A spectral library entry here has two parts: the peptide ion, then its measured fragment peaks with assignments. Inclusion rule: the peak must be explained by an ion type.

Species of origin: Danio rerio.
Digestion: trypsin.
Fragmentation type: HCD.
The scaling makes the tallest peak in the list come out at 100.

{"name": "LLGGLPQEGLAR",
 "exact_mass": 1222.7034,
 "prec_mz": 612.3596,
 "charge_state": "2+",
 "mz": [175.119, 199.181, 226.119, 227.176, 228.135, 284.197, 313.224, 341.219, 377.199, 385.712, 416.262, 545.305, 673.364, 753.391, 770.417, 883.501, 940.523, 997.545, 1110.632],
 "RelativeIntensity": [5, 36, 4, 11, 15, 3, 14, 17, 2, 18, 7, 5, 4, 4, 100, 4, 7, 69, 5],
 "assignment": ["y1", "a2", "internal PQ", "b2", "internal LGG", "b3", "a4", "b4", "y7-17^2", "y7^2", "y4", "y5", "y6", "y7-17", "y7", "y8", "y9", "y10", "y11"]}
Match probability: 99%

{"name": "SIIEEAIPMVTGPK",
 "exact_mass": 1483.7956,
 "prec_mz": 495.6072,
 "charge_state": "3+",
 "mz": [173.129, 201.106, 201.124, 215.140, 229.101, 243.135, 244.166, 259.093, 301.188, 312.120, 314.208, 330.130, 365.203, 372.178, 402.236, 443.215, 443.252, 501.305, 554.283, 572.294, 625.322, 632.345, 643.333, 729.398],
 "RelativeIntensity": [37, 14, 16, 8, 13, 18, 10, 9, 15, 5, 7, 12, 45, 12, 23, 9, 6, 24, 6, 8, 5, 32, 6, 100],
 "assignment": ["a2", "internal PM-28", "b2", "internal IE-28", "internal PM", "internal IE", "y2", "internal EE", "y3", "internal EEA-18", "b3", "internal EEA", "y7^2", "internal IEE", "y4", "internal IEEA", "b4", "y5", "b5-18", "b5", "b6-18", "y6", "b6", "y7"]}
Match probability: 99%